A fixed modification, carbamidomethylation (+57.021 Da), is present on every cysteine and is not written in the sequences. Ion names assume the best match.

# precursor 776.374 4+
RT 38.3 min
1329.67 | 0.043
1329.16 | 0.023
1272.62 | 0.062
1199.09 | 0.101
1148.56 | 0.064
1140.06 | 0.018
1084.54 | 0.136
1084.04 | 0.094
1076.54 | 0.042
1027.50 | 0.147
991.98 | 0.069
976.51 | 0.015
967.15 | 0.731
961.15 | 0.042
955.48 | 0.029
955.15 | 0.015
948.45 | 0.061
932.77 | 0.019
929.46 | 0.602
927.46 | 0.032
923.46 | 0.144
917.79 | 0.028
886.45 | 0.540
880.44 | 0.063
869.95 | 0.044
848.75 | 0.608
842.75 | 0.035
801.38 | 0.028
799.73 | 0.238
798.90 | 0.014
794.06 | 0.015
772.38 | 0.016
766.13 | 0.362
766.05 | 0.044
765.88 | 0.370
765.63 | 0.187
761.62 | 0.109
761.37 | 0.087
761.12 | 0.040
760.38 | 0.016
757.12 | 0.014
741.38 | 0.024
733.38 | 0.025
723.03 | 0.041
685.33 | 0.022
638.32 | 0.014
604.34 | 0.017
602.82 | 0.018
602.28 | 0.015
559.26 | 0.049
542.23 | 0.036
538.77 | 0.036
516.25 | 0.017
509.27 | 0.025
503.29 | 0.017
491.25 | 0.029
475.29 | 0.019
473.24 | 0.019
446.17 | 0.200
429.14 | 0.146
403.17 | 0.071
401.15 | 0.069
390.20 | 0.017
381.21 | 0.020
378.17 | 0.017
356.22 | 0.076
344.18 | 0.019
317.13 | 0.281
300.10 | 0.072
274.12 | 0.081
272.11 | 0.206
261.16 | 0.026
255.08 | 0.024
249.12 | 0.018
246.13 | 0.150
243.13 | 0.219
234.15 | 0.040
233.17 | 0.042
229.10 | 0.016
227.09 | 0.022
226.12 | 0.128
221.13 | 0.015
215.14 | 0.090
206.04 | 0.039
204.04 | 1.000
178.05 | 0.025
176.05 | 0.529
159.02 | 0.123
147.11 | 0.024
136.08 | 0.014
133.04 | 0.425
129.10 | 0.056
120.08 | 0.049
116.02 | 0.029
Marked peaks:
147.11  y1
234.15  y2
381.21  y3
509.27  y4
638.32  y5
801.38  y6
948.45  y7
1076.54  y8
538.77  y8(2+)
602.82  y9(2+)
741.38  y11(2+)
869.95  y13(2+)
927.46  y14(2+)
991.98  y15(2+)
1027.50  y16(2+)
685.33  y16(3+)
1084.04  y17(2+)
723.03  y17(3+)
1148.56  y18(2+)
766.05  y18(3+)
1199.09  y19(2+)
799.73  y19(3+)
1272.62  y20(2+)
848.75  y20(3+)
1329.16  y21(2+)
886.45  y21(3+)
929.46  y22(3+)
967.15  y23(3+)
204.04  b1
317.13  b2
446.17  b3
559.26  b4
129.10  y1-18
1140.06  y18-17(2+)
176.05  a1
215.14  int. LE-28
221.13  int. FT-28
233.17  int. LF-28
243.13  int. LE
249.12  int. FT
261.16  int. LF
344.18  int. TEL
356.22  int. LEL
378.17  int. FTE
390.20  int. ELF
491.25  int. ELFT
503.29  int. LELF
120.08  imm. F
133.04  imm. C(cam)
136.08  imm. Y
1084.54  y17(2+) 13C
1329.67  y21(2+) 13C
Interpretation: (carb)-CLELFTELAEDKENYKKFYEQFSK (confidence 0.99)
Modifications: carbamylation on the N-terminus | Calculated monoisotopic mass: 3101.4692 Da | Source protein: Heat shock protein HSP 90-alpha (HSP90AA1, P07900) | Organism: Homo sapiens | Order taken from the database: K12-E13, N14-Y15

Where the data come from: Species of origin: Homo sapiens. Experimental condition: clinical group: histologically normal; time: fetal; material: ovary; extract: basic reversed-phase peptide fractionation; method: basic reversed-phase fractionation, LTQ Orbitrap Velos; fraction: 13. The sample was digested using trypsin. Acquired with HCD fragmentation.